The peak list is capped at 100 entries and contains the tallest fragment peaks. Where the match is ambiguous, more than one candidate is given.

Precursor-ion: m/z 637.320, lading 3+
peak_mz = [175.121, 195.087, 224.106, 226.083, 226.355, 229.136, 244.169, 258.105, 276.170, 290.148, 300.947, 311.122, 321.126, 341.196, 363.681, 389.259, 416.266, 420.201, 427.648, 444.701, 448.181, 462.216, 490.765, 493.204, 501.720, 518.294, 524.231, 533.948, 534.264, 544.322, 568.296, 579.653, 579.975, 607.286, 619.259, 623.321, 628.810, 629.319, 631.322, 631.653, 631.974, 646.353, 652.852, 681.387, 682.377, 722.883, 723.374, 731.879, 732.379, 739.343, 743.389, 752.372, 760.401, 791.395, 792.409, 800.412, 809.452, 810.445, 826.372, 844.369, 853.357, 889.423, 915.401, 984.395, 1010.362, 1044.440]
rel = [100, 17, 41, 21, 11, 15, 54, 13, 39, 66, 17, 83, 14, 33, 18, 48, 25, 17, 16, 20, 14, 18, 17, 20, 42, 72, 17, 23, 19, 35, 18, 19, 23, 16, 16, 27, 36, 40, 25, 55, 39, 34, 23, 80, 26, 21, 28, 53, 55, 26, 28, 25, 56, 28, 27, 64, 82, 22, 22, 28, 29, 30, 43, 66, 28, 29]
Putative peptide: [Acetyl]-MHHGTGPQNVQHQLQR
Est. probability: 99%
Mods: acetylation on the N-terminus
Molecular formula: C79H124N30O24S
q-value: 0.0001
Protein match: E1A-binding protein p400 (EP400, Q96L91)
Position in protein: 1-16
What each peak is: 175.12 y1, 311.12 b2, 341.20 y5^2+, 416.27 y3, 444.70 b8^2+, 448.18 b3, 493.20 b9-NH3^2+, 501.72 b9^2+, 533.95 y14^3+, 544.32 y4, 631.32 p-H2O^3+, 631.65 p-NH3^3+, 652.85 y11^2+, 681.39 y5, 722.88 y13-H2O^2+, 723.37 y13-NH3^2+, 731.88 y13^2+, 732.38 y13^2+ 13C, 739.34 b13-NH3^2+, 792.41 y6-NH3, 800.41 y14^2+, 809.45 y6

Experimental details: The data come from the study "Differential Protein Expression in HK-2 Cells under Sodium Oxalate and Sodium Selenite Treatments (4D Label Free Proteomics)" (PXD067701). The material is from Homo sapiens. Sample details: strain: HK-2; material: cells. Proteolysis was carried out with trypsin. Peptides were fragmented with HCD and the spectra were recorded on Q Exactive.